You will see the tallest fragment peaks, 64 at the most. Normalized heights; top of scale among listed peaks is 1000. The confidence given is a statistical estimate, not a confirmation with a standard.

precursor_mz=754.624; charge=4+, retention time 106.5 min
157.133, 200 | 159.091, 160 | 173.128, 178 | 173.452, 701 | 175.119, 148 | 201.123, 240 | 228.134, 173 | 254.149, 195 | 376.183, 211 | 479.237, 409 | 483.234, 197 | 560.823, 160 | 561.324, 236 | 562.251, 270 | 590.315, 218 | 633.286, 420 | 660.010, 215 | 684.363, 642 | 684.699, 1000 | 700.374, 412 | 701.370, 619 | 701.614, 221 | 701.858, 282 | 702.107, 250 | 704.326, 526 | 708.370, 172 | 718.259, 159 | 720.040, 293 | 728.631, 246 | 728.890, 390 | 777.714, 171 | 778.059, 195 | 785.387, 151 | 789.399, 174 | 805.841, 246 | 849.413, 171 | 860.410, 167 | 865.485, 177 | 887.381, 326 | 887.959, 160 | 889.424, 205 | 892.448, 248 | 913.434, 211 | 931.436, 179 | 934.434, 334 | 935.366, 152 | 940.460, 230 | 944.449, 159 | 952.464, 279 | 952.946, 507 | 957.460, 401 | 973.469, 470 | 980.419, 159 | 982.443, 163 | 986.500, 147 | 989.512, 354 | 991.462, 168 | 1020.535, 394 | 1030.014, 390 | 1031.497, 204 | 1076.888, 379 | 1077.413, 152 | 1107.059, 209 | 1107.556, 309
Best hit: MTHISTGGGASLEFLEGKELPGVAAADNKD
Reliability: strong
Next best: none
Modifications: none | Molecular formula: C129H207N35O46S | Explained intensity: 27% | Bonds covered: 10 of 29 | Species: Enterocloster citroniae | Observed mass: 3014.467 Da
Annotated peaks: 376.183 y3+ +NKD, 562.251 y5+ +AD, 633.286 y6+ +A, 704.326 y7+ +A, 860.410 y9+ +GV, 957.460 y10+ +P, 479.237 y10++, 483.234 b4+, 913.434 b10+, 973.469 b19++, 1030.014 b20++ +L, 1107.059 b22++ +PG, 785.387 y8-H2O+, 1107.556 y22-NH3++, 982.443 b11-H2O+, 228.134 internal-GVA, 254.149 internal-PGV

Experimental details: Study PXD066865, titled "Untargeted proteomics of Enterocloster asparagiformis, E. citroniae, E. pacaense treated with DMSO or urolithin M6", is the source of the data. Experimental condition: material: cell lysate; treatment: vehicle (DMSO); time: 4 h. Enzyme: trypsin. MS instrument: Orbitrap Fusion.